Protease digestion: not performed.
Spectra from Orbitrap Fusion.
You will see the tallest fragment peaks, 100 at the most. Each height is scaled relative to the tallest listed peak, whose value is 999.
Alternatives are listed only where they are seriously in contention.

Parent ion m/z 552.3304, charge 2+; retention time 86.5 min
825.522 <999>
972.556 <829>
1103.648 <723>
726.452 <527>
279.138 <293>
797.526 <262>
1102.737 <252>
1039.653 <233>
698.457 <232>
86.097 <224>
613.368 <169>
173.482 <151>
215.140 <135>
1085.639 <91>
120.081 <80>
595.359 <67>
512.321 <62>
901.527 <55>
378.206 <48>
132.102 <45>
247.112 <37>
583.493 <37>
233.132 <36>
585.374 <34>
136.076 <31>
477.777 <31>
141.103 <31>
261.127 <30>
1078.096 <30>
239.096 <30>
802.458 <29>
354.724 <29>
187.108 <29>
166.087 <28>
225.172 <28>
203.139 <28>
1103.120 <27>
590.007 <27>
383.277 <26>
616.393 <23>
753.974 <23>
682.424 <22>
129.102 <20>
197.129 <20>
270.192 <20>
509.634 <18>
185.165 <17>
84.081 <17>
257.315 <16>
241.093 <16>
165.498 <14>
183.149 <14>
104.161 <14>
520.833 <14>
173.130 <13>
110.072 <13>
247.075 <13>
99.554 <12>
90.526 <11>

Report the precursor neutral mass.
1102.646 Da, i.e. (m/z − 1.00728) × 2.

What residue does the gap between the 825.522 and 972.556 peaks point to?
The distance between the peaks is 147.034, which fits the residue mass of methionine (M) with oxidation, 147.035.

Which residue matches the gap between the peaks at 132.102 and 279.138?
The difference is 147.036, which corresponds to methionine (M) with oxidation, residue mass 147.035.

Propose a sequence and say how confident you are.
RILETLVM[+15.9949]L, probability 0.99

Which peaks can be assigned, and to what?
{"imm(L/I)": 86.10, "y1": 132.10, "y2-CH4SO": 215.14, "int(VM[+15.9949])": 247.11, "y2-H2O": 261.13, "b2": 270.19, "y2": 279.14, "b6-H2O²⁺": 354.72, "y3": 378.21, "b3": 383.28, "b8-H2O²⁺": 477.78, "b4": 512.32, "a5": 585.37, "b5-H2O": 595.36, "b5": 613.37, "a6": 698.46, "b6": 726.45, "a7": 797.53, "b7": 825.52, "b8": 972.56, "p": 1103.65}

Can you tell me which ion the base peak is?
m/z 825.522: b7, the first 7 residues (RILETLV), charge 1+.

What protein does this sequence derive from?
Limb region 1 protein homolog (LMBR1, Q8WVP7), residues 146 to 154.

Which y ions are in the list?
y1, y2 and y3.